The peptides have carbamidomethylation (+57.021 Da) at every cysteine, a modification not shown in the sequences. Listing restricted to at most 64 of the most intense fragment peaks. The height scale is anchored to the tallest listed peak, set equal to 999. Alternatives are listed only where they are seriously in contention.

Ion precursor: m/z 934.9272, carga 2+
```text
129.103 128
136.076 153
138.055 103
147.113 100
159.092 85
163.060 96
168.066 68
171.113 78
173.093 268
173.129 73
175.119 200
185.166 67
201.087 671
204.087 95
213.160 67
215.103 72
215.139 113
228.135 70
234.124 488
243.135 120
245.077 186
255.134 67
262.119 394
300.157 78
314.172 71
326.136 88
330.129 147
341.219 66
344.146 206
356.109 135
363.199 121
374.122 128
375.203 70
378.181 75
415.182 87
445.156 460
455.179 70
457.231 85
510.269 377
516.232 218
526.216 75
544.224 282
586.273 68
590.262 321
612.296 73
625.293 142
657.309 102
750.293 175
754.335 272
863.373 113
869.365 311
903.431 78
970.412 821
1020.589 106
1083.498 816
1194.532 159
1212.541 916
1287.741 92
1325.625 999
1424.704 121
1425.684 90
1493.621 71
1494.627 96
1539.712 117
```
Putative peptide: AEEDVLELTDEDFSTR (0.99)
Share of listed intensity explained: 70%
Protein match: Protein disulfide-isomerase (A0A1V0QBC3)
Position in protein: 110-125
Peptide ends: one end was not made by the enzyme
Stretches of unproven order: A1-E2, S14-T15
Fragment matches:
173.093  a(2)
175.119  y(1)
185.166  int(VL-28)
201.087  b(2)
213.160  int(VL)
215.103  int(DV)
215.139  int(LT)
243.135  int(LE)
245.077  int(ED)
326.136  int(EDV-18)
330.129  b(3)
344.146  int(EDV)
356.109  int(EED-18)
363.199  y(3)
374.122  int(EED)
445.156  b(4)
457.231  int(EDVL)
510.269  y(4)
516.232  a(5)
526.216  b(5)-18
544.224  b(5)
625.293  y(5)
657.309  b(6)
754.335  y(6)
869.365  y(7)
970.412  y(8)
1083.498  y(9)
1194.532  y(10)-18
1212.541  y(10)
1325.625  y(11)
1424.704  y(12)
1539.712  y(13)

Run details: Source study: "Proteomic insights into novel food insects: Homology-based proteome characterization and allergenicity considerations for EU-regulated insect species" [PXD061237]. Experimental condition: material: dried whole insect powder. Protease used: trypsin. Instrument used: Q Exactive HF.